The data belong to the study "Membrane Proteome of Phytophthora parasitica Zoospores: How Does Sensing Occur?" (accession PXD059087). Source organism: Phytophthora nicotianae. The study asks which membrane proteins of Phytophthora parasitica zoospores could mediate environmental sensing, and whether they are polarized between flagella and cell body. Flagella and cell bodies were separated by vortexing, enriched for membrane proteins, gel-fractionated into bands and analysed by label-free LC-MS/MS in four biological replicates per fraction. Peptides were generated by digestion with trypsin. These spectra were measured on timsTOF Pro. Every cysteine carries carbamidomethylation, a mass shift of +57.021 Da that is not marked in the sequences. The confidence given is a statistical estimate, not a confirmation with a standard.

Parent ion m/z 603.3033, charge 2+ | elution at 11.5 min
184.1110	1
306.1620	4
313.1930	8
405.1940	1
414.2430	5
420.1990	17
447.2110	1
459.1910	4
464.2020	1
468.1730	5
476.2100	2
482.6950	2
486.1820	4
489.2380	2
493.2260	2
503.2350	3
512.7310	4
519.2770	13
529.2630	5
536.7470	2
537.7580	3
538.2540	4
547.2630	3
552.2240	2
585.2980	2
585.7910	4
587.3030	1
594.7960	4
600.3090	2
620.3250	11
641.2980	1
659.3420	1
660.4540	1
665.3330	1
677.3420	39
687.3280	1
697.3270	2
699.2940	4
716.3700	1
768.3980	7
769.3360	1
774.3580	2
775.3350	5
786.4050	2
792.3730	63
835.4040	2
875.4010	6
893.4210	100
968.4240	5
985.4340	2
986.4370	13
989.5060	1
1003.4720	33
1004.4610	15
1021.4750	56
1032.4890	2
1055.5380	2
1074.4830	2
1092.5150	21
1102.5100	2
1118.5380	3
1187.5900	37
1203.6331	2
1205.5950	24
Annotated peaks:
ion	m/z
y2	306.1620
y3	420.1990
y4	519.2770
y5	620.3250
y6	677.3420
y7	792.3730
y8	893.4210
y8++	447.2110
y9	1021.4750
y10	1092.5150
b3	313.1930
b4	414.2430
b5	529.2630
b7	687.3280
b8	786.4050
y6-H2O	659.3420
y7-H2O	774.3580
y7-NH3	775.3350
y8-H2O	875.4010
y9-H2O	1003.4720
y9-NH3	1004.4610
y10-H2O	1074.4830
y10-H2O++	537.7580
y10-NH3++	538.2540
b8-H2O	768.3980
p-NH3++	594.7960
p	1205.5950
Best match: LAQTN[Deamidated]GTVNMR (very strong, 99%)
Molecular formula: C48H84N16O18S | Calculated monoisotopic mass: 1204.5870 Da | Precursor error: +4.2 ppm | Bonds covered: 9 of 10 | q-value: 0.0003 | Precursor neutral mass: 1204.592 Da | Order not shown by the fragments: M10-R11